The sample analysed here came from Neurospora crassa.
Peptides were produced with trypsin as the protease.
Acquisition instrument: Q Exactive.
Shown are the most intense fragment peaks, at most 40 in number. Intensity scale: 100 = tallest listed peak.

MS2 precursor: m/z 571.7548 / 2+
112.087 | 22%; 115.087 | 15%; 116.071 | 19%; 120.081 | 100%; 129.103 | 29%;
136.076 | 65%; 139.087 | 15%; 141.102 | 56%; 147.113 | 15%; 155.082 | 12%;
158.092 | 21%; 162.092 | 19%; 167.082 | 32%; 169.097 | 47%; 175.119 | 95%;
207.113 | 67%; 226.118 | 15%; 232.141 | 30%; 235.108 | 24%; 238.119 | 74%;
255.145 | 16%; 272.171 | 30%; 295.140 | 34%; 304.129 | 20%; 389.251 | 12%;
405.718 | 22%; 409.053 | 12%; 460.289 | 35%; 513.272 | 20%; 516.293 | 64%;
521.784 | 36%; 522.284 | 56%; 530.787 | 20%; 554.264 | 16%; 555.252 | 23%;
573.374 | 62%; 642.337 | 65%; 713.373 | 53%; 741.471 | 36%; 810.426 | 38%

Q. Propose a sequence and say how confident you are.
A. FSPAGS[Phospho]PFPR
Confidence: near certain
Other possibilities: none found

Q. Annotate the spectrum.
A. 112.087 imm. R-NH3; 120.081 imm. F; 141.102 PA-CO internal; 158.092 y1-NH3; 169.097 PA internal; 175.119 y1; 207.113 a2; 226.118 PAG internal; 235.108 b2; 255.145 y2-NH3; 272.171 y2; 405.718 y8-H3PO4^2+; 516.293 y4; 642.337 y6-H3PO4; 713.373 y7-H3PO4; 810.426 y8-H3PO4

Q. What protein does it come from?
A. Zn(2)-C6 fungal-type domain-containing protein (NCU08049, V5INN5), residues 598 to 607.